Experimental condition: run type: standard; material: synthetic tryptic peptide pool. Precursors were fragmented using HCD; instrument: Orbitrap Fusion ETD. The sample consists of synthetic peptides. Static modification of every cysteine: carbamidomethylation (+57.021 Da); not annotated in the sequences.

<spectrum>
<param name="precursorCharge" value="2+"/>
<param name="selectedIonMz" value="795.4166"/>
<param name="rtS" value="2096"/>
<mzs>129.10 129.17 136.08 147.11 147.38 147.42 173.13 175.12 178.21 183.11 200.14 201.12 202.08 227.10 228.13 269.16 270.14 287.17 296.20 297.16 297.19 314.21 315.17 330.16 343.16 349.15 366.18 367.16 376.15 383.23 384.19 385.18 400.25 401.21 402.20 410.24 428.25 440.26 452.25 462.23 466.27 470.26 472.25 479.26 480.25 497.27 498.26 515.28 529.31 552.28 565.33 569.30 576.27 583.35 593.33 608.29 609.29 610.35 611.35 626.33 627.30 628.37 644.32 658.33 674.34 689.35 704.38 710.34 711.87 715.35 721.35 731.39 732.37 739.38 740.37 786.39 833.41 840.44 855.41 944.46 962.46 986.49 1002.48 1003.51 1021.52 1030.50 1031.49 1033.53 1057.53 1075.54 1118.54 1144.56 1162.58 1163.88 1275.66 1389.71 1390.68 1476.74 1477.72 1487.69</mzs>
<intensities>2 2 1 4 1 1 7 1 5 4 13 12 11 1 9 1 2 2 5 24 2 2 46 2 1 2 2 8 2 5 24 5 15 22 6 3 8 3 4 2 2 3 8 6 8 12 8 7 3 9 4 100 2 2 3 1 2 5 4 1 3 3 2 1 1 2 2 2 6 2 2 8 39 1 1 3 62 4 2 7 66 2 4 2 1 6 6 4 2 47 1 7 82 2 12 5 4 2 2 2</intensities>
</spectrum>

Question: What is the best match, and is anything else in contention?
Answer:
* LSNLSLETYPAPRE | 99%

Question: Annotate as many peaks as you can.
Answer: y(3) +PRE 401.21, y(4) +A 472.25, y(5) +P 569.30, y(6) +Y 732.37, y(7) +T 833.41, y(8) +E 962.46, y(9) +L 1075.54, y(10) +S 1162.58, y(11) +L 1275.66, y(12) +N 1389.71, y(13) +S 1476.74, b(2) +LS 201.12, b(3) +N 315.17, b(4) +L 428.25, b(5) +S 515.28, b(6) +L 628.37, b(9) +ETY 1021.52, y(3)-NH3 384.19, y(5)-NH3 552.28, y(6)-NH3 715.35, y(8)-H2O 944.46, y(9)-H2O 1057.53, y(10)-H2O 1144.56, b(2)-H2O 183.11, b(3)-H2O 297.16, b(4)-H2O 410.24, b(5)-H2O 497.27, b(5)-NH3 498.26, b(6)-H2O 610.35, b(6)-NH3 611.35, b(8)-H2O 840.44, b(9)-H2O 1003.51, a(2) 173.13, a(3) 287.17, a(4) 400.25, int NL-CO 200.14, int SN 202.08, int NL 228.13, int LSL-H2O 296.20, int LSL 314.21, int SLE 330.16, int SNLS 402.20, Imm-Y 136.08, int LSL-H2O isotope 297.19, y(13) isotope 1477.72

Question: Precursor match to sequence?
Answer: The deviation from the calculated m/z of 795.4121 is +5.6 ppm.

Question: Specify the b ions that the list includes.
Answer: b2, b3, b4, b5, b6 and b9.

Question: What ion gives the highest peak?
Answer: For m/z 569.30, the assignment is y(5): the last 5 residues (PAPRE), charge 1+.